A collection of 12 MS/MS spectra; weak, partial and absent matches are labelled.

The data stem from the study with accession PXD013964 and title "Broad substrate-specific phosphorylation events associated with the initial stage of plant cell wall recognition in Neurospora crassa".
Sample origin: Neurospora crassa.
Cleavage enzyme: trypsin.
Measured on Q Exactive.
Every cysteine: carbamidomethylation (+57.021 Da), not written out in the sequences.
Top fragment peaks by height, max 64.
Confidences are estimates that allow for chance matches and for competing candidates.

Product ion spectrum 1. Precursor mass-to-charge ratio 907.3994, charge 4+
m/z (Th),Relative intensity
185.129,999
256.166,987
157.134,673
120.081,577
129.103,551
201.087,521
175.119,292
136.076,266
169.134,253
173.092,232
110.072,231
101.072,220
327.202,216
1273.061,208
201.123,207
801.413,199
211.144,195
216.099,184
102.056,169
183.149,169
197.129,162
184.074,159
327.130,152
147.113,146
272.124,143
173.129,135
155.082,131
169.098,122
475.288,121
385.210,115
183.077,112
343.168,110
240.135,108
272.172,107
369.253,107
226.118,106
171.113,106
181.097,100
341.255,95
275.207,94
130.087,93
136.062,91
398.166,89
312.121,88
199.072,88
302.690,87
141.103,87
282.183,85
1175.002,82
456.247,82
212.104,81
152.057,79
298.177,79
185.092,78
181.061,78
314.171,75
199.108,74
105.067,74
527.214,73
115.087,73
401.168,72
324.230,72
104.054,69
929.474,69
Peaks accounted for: y(1) 147.113, y(2) 275.207, y(4) 475.288, y(7) 801.413, y(9) 929.474, b(2) 185.129, b(3) 256.166, b(4) 369.253, y(1)-H2O 129.103, y(1)-NH3 130.087, y(24)-H3PO4++ 1273.061, b(22)-H2O++ 1175.002, a(2) 157.134, a(4) 341.255, internal SGA 216.099, internal GAP 226.118, internal AEA 272.124, internal PVT 298.177, internal LAE 314.171, internal PND 327.130, internal ALAE 385.210, internal APND 398.166, internal AEAE 401.168, internal PNDAE 527.214, immonium Q 101.072, immonium E 102.056, immonium H 110.072
Putative peptide: ALALAEAESQPVTES(ph)EAAHDEHEDSGAPNDAEKK (uncertain, 40%); alternatively ALALAEAESQPVT(ph)ESEAAHDEHEDSGAPNDAEKK (outside chance, 30%); alternatively ALALAEAESQPVTESEAAHDEHEDS(ph)GAPNDAEKK (outside chance, 20%)
Species: Neurospora crassa
Observed mass: 3625.568 Da

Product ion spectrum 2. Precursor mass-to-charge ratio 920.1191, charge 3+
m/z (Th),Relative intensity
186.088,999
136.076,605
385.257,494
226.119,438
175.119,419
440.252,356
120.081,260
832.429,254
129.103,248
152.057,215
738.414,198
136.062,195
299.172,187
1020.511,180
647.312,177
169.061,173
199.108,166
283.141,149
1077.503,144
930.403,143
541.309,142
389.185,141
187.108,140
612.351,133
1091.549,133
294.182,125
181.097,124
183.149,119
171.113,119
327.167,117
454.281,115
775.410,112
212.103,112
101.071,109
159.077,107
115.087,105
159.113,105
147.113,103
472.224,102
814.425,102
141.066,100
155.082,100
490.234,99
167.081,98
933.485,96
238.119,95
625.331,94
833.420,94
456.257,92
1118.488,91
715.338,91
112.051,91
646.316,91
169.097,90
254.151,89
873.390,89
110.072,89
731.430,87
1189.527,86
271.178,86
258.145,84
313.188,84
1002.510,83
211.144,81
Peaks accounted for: y(1) 175.119, y(3) 385.257, y(7) 873.390, y(8) 930.403, y(10) 1118.488, y(11) 1189.527, b(2) 186.088, b(3) 299.172, b(7) 738.414, y(4)-H3PO4 454.281, y(5)-H3PO4 541.309, y(6)-H3PO4 612.351, y(7)-H3PO4 775.410, y(8)-H3PO4 832.429, y(9)-H3PO4 933.485, y(10)-H3PO4 1020.511, y(11)-H3PO4 1091.549, b(2)-NH3 169.061, a(3) 271.178, internal TG-H2O 141.066, internal TG 159.077, internal VS-CO 159.113, internal VS-H2O 169.097, internal VA 171.113, internal PT-H2O 181.097, internal IP-CO 183.149, internal VS 187.108, internal PT 199.108, internal IP 211.144, internal QP 226.119, internal TGV 258.145, internal PQY 389.185, internal PTLQ 440.252, internal PQYT 490.234, internal PQYTGV 646.316, immonium Q 101.071, immonium Y 136.076
Putative peptide: ANIPTLQPQYTGVSVASTGYASS(ph)PIR (probable, 95%); alternatively ANIPTLQPQYTGVSVASTGYAS(ph)SPIR (outside chance, 5%)
Modifications: phosphorylation on S23
Chemical formula: C118H189N32O42P
Precursor mass error: -0.7 ppm
Backbone bonds with an ion: 9 of 25
Species: Neurospora crassa
Observed mass: 2757.335 Da
Residues the ladder does not order: A1-N2, P4-Q7, P8-V15, S17-T18, Y20-S23, P24-I25

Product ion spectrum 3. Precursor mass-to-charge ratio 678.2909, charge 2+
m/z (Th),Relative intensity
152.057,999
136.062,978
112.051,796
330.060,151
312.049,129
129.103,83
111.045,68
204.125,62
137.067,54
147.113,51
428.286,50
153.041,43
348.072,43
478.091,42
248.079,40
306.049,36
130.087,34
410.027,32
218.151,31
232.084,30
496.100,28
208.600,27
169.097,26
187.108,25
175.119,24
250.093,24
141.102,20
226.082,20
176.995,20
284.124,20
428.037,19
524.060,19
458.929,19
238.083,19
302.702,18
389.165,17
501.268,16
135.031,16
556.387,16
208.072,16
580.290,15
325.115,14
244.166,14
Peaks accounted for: y(1) 147.113, y(2) 218.151, y(4) 428.286, y(5) 556.387, y(1)-H2O 129.103, y(1)-NH3 130.087
Putative peptide: (ac)-S(ph)SGSEDDKPLAK (uncertain, 40%); alternatively (ac)-SSGS(ph)EDDKPLAK (outside chance, 35%); alternatively (ac)-SS(ph)GSEDDKPLAK (outside chance, 15%)
Species: Neurospora crassa
Observed mass: 1354.567 Da

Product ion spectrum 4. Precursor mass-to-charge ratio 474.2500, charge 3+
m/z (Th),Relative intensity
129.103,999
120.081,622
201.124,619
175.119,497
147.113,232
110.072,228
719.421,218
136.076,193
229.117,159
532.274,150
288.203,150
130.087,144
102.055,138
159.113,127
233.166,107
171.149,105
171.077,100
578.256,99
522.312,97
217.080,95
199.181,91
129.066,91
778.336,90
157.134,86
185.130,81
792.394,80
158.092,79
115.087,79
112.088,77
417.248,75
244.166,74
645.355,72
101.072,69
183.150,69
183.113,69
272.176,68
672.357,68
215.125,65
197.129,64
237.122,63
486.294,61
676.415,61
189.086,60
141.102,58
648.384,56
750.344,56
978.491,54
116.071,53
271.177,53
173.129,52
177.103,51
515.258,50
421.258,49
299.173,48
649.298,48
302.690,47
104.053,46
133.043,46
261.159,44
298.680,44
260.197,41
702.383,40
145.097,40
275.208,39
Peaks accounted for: y(1) 147.113, y(2) 275.208, y(6) 792.394, y(8) 978.491, b(2) 217.080, y(1)-H2O 129.103, y(1)-NH3 130.087, a(2) 189.086, immonium E 102.055, immonium C(cam) 133.043
Putative peptide: TDLLSVEECVKK (probable, 90%)
Modifications: only the fixed ones
Chemical formula: C60H105N15O22S
Precursor mass error: +0.2 ppm
Backbone bonds with an ion: 5 of 11
Species: Neurospora crassa
Observed mass: 1419.728 Da
Residues the ladder does not order: T1-D2, S5-V6, E7-V10

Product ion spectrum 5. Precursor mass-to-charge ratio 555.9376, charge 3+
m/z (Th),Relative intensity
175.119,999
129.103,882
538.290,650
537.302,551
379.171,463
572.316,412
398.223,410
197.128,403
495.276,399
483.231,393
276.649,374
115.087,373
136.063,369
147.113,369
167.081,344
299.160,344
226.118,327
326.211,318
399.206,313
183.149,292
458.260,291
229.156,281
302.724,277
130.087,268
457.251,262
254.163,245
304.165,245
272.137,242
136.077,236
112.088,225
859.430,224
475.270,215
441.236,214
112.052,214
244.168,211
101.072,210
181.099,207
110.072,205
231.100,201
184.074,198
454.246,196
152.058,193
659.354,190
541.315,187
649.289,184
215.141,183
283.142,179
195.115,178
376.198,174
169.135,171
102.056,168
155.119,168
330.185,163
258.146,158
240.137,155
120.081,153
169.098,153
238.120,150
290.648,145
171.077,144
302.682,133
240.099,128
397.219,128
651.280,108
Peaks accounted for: y(1) 175.119, y(3) 376.198, y(4) 475.270, y(5) 572.316, y(6) 659.354, y(6)++ 330.185, b(2) 272.137, b(5) 651.280, y(4)-H2O 457.251, b(4)-H3PO4 454.246, immonium R-NH3 112.088
Putative peptide: RDS(ph)IVASPTSPVSNR (probable, 90%); alternatively RDSIVAS(ph)PTSPVSNR (outside chance, 10%)
Modifications: phosphorylation on S3
Chemical formula: C65H113N22O27P
Precursor mass error: +1.6 ppm
Backbone bonds with an ion: 7 of 14
Species: Neurospora crassa
Observed mass: 1664.791 Da
Residues the ladder does not order: R1-D2, S3-V5, A6-T9, S13-N14

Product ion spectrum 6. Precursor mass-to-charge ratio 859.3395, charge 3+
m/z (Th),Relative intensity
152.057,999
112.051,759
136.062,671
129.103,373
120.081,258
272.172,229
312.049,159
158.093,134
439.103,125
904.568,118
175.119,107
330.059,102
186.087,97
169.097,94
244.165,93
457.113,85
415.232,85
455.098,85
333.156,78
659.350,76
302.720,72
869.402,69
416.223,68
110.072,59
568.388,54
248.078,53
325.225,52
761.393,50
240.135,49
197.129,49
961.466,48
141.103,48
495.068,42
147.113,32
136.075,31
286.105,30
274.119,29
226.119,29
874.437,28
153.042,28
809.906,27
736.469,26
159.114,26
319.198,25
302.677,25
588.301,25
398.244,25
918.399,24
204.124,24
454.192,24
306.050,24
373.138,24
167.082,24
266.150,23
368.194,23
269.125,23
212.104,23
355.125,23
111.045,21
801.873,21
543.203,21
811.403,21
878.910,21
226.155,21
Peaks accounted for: y(1) 175.119, y(7) 659.350, y(10) 874.437, y(11) 961.466, y(21)++ 918.399, b(2) 186.087, b(3) 333.156, y(21)-H3PO4++ 869.402, a(2) 158.093, immonium H 110.072, immonium F 120.081
Putative peptide: NAFGS(ph)PSPGSGSGHGS(ph)ASGSAPGSATAR (uncertain, 50%); alternatively NAFGSPS(ph)PGSGSGHGS(ph)ASGSAPGSATAR (outside chance, 10%); alternatively NAFGS(ph)PSPGSGS(ph)GHGSASGSAPGSATAR (outside chance, 10%); alternatively NAFGS(ph)PSPGS(ph)GSGHGSASGSAPGSATAR (outside chance, 5%)
Observed mass: 2574.997 Da

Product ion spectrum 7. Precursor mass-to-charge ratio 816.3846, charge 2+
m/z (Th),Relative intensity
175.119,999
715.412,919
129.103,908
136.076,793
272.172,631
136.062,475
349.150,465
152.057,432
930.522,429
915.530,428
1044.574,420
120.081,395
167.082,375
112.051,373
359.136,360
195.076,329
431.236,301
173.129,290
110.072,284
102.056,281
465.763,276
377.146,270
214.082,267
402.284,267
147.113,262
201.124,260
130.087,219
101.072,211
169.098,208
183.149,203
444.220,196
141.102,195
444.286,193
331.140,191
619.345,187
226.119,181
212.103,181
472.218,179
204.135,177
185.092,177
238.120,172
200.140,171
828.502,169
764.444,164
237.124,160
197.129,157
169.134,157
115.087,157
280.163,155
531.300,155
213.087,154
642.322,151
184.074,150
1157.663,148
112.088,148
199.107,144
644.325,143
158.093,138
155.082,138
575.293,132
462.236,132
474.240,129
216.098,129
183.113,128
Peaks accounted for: y(1) 175.119, y(3) 402.284, y(6) 715.412, y(7) 828.502, y(8) 915.530, y(9) 1044.574, y(10) 1157.663, y(1)-NH3 158.093, b(3)-H3PO4 214.082, b(4)-H3PO4 377.146, immonium E 102.056, immonium R-NH3 112.088, immonium Y 136.076
Putative peptide: S(ph)SGYIESLPTDVKR (uncertain, 55%); alternatively SS(ph)GYIESLPTDVKR (uncertain, 40%)
Species: Neurospora crassa
Observed mass: 1630.755 Da

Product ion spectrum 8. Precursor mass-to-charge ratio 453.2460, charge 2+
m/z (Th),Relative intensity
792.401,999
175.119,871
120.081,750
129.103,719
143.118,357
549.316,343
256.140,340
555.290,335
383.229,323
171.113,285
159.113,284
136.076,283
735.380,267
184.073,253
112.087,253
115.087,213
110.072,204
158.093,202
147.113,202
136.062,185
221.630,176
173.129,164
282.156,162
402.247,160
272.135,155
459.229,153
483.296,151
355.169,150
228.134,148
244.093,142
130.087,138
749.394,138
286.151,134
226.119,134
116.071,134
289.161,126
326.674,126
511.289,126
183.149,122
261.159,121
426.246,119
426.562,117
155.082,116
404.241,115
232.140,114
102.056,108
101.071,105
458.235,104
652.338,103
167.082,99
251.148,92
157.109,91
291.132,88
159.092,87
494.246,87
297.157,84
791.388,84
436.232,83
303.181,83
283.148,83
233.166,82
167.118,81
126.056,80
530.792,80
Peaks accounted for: y(1) 175.119, y(2) 289.161, y(3) 402.247, y(4) 549.316, y(6) 735.380, y(7) 792.401, b(2) 171.113, b(3) 228.134, y(1)-H2O 157.109, y(1)-NH3 158.093, y(2)-NH3 272.135, a(2) 143.118, internal GGE 244.093, immonium E 102.056, immonium R-NH3 112.087, immonium F 120.081
Putative peptide: IGGEFLNR (secure, 99%)
Modifications: none
Chemical formula: C40H64N12O12
Precursor mass error: +0.9 ppm
Backbone bonds with an ion: 7 of 7
Species: Neurospora crassa
Observed mass: 904.477 Da
Residues the ladder does not order: none

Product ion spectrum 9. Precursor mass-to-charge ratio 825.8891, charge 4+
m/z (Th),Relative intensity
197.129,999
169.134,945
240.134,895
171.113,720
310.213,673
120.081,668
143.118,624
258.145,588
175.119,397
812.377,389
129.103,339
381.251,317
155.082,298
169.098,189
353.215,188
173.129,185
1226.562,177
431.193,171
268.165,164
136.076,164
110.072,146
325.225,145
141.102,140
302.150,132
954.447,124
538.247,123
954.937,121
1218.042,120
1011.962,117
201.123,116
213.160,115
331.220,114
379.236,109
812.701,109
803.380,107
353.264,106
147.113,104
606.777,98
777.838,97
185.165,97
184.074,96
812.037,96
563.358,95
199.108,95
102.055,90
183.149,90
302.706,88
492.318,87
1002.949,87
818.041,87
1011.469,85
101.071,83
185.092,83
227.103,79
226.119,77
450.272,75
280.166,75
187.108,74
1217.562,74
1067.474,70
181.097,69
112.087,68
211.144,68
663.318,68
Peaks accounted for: y(1) 175.119, y(2) 331.220, y(10)++ 538.247, y(11)++ 606.777, y(12)++ 663.318, y(15)++ 812.377, b(2) 171.113, b(3) 258.145, y(15)-H2O++ 803.380, y(19)-H3PO4++ 954.447, y(20)-H3PO4++ 1011.469, y(24)-H3PO4++ 1226.562, b(3)-H2O 240.134, b(4)-H2O 353.215, b(5)-H2O 450.272, a(2) 143.118, internal AP-CO 141.102, internal PG 155.082, internal AP 169.098, internal PV-CO 169.134, internal SL-CO 173.129, internal LP-CO 183.149, internal VL-CO 185.165, internal VS 187.108, internal PV 197.129, internal SL 201.123, internal LP 211.144, internal VL 213.160, internal APG 226.119, internal PGF 302.150, internal LPV 310.213, internal PVLA 381.251, internal PGFE 431.193, immonium E 102.055, immonium H 110.072, immonium R-NH3 112.087, immonium F 120.081, y(20)-H3PO4++ isotope 1011.962
Putative peptide: AVSLPVLAPGFENGGTS(ph)PNSLHGSNEGNGERR (favoured, 75%); alternatively AVSLPVLAPGFENGGT(ph)SPNSLHGSNEGNGERR (outside chance, 15%)
Species: Neurospora crassa
Observed mass: 3299.527 Da

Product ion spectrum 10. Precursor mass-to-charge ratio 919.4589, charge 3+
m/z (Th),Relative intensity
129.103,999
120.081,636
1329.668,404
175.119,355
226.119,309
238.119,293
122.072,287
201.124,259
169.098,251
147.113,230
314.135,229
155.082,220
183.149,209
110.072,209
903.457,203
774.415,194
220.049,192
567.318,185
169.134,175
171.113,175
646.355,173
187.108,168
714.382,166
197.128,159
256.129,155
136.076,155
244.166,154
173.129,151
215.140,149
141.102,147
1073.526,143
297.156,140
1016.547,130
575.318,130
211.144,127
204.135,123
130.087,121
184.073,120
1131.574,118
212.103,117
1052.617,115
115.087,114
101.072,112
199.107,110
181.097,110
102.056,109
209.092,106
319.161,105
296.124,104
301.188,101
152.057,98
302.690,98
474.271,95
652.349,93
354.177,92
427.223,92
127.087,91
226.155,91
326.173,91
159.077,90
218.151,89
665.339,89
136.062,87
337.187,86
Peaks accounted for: y(1) 175.119, y(4) 474.271, y(5) 575.318, y(6) 646.355, y(7) 774.415, y(8) 903.457, y(9) 1016.547, y(10) 1131.574, y(12) 1329.668, y(12)++ 665.339, b(11) 1073.526, internal GPG 212.103, internal PGA 226.119, internal PGT-H2O 238.119, internal PGT 256.129, internal PTD-H2O 296.124, internal PGAA 297.156, internal PTD 314.135, internal PTDL 427.223, immonium Q 101.072, immonium E 102.056, immonium F 120.081
Putative peptide: TKDDLFGPGAAPGTVPTDLEQATGLER (probable, 90%)
Modifications: none
Chemical formula: C119H190N32O43
Precursor mass error: -4.2 ppm
Backbone bonds with an ion: 10 of 26
Species: Neurospora crassa
Observed mass: 2755.355 Da
Residues the ladder does not order: T1-A11, P12-V15, P16-T17, G24-E26

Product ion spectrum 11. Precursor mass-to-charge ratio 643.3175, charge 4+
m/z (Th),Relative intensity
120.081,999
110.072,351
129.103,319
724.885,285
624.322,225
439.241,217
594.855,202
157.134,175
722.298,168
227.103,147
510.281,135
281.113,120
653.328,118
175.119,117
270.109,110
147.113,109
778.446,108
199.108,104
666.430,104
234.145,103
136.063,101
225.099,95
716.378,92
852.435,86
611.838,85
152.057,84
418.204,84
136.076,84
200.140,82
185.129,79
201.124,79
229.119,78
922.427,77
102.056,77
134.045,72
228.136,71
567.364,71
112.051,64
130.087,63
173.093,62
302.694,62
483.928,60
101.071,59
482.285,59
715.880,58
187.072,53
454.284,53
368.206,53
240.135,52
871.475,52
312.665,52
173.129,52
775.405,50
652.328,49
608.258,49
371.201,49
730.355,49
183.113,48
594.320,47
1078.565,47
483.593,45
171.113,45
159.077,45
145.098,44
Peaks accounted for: y(1) 147.113, y(2) 234.145, y(3) 371.201, y(11)++ 611.838, y(13)++ 724.885, y(13)+++ 483.593, y(14)++ 775.405, b(6) 608.258, b(7) 722.298, y(1)-H2O 129.103, y(1)-NH3 130.087, y(13)-H2O++ 715.880, y(13)-NH3++ 716.378, b(4)-H3PO4 368.206, b(5)-H3PO4 439.241, b(6)-H3PO4 510.281, b(7)-H3PO4 624.322, b(7)-H3PO4++ 312.665, b(9)-H3PO4 852.435, immonium Q 101.071, immonium E 102.056, immonium H 110.072, y(13)+++ isotope 483.928
Putative peptide: RAAS(ph)AANLDATPEVNGRPISQHSK (probable, 90%)
Modifications: phosphorylation on S4
Chemical formula: C103H173N36O39P
Precursor mass error: +0.4 ppm
Backbone bonds with an ion: 8 of 23
Species: Neurospora crassa
Observed mass: 2569.241 Da
Residues the ladder does not order: R1-A6, L8-A10, P12-E13, V14-Q21

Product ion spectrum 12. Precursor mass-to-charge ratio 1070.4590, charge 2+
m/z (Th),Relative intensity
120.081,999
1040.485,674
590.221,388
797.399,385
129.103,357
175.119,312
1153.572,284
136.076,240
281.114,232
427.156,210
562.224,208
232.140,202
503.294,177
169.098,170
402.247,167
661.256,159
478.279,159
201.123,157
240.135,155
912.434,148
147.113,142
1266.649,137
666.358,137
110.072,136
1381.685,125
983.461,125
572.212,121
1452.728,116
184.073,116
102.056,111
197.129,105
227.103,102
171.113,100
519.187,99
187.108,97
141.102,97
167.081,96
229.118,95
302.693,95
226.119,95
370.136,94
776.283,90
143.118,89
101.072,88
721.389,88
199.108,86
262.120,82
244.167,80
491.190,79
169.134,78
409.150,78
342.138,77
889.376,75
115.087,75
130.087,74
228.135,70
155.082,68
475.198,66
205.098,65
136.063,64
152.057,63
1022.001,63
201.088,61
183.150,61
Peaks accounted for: y(1) 175.119, y(2) 232.140, y(4) 402.247, y(5) 503.294, y(6) 666.358, y(7) 797.399, y(8) 912.434, y(9) 983.461, y(10) 1040.485, y(11) 1153.572, y(12) 1266.649, y(13) 1381.685, y(14) 1452.728, b(5)-H3PO4 370.136, b(6)-H3PO4 427.156, b(7)-H3PO4 590.221, b(8)-H3PO4 661.256, b(9)-H3PO4 776.283, b(10)-H3PO4 889.376, internal LG-CO 143.118, internal LG 171.113, internal DL-CO 201.123, internal GLG 228.135, internal DL 229.118, immonium Y 136.076
Putative peptide: ADS(ph)GGGYADLLGADMYTGLGR (secure, 99%)
Modifications: phosphorylation on S3
Chemical formula: C87H135N24O35PS
Precursor mass error: +2.5 ppm
Backbone bonds with an ion: 13 of 20
Species: Neurospora crassa
Observed mass: 2138.903 Da
Residues the ladder does not order: A1-Y7, G18-L19